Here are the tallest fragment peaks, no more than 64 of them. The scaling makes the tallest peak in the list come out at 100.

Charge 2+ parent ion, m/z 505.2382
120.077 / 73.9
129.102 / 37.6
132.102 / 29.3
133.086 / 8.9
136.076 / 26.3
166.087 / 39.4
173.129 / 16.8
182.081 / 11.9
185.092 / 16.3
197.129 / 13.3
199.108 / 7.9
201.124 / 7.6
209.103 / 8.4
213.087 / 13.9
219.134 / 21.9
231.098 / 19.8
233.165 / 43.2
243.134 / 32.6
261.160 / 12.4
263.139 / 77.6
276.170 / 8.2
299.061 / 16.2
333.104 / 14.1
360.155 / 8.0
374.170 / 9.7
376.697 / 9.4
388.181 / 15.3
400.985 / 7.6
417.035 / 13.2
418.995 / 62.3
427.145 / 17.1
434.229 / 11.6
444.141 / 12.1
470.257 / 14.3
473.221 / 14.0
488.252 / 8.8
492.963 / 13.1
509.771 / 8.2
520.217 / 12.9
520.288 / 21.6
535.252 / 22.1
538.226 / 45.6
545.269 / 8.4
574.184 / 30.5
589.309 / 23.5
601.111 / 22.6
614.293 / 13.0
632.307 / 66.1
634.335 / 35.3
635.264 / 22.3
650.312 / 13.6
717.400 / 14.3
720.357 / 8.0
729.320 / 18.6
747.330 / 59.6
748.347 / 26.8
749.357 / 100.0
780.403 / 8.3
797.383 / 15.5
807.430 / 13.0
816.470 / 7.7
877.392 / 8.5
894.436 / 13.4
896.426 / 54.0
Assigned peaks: y1 +F 166.087 | y2 +P 263.139 | y6 650.312 | y7 +F 797.383 | y8 +P 894.436 | b2 +DP 213.087 | b3 +F 360.155 | b4 +K 488.252 | b5 +G 545.269 | b6 +S 632.307 | b7 +D 747.330 | b7++ 374.170 | b6-H2O 614.293 | b7-H2O 729.320 | a2 185.092 | internal-KGSD 388.181
Match: DPFKGSDPF
Certainty: very high
Alternative assignments: -
Modifications: none
Formula: C47H64N10O15
Precursor mass error: +6.5 ppm
Bond coverage: 8 of 8
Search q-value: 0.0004
Organism: Homo sapiens
Residues the ladder does not order: none

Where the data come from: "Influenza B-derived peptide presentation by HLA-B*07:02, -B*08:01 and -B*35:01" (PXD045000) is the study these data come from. Taxonomy: Homo sapiens. Digestion enzyme: none used. Tandem mass spectra were obtained on Q Exactive.